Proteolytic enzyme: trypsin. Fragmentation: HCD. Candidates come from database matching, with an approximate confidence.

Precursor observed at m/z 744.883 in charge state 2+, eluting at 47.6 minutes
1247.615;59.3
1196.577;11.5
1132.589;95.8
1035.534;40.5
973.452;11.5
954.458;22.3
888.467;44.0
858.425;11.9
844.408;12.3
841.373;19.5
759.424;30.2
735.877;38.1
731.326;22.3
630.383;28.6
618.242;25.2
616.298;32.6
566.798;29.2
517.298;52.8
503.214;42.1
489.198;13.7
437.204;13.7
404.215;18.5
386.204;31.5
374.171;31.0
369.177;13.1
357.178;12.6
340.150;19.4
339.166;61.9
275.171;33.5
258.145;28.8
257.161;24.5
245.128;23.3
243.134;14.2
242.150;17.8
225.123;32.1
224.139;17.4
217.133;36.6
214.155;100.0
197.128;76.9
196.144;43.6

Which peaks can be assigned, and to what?
275.17 [y2 +QK], 404.22 [y3 +E], 517.30 [y4 +L], 630.38 [y5 +I], 759.42 [y6 +E], 888.47 [y7 +E], 1035.53 [y8 +F], 1132.59 [y9 +P], 566.80 [y9++], 1247.62 [y10 +D], 242.15 [b2 +QI], 357.18 [b3 +D], 257.16 [y2-H2O], 258.15 [y2-NH3], 386.20 [y3-H2O], 224.14 [b2-H2O], 225.12 [b2-NH3], 339.17 [b3-H2O], 340.15 [b3-NH3], 437.20 [b4-NH3], 841.37 [b7-H2O], 954.46 [b8-H2O], 1196.58 [b10-H2O], 214.16 [a2], 735.88 [precursor-H2O++], 217.13 [PF-CO internal], 243.13 [EI internal], 245.13 [PF internal], 374.17 [PFE internal], 489.20 [DPFE internal], 503.21 [PFEE internal], 616.30 [PFEEI internal]

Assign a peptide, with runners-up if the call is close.
* QIDPFEEILEQK | 99%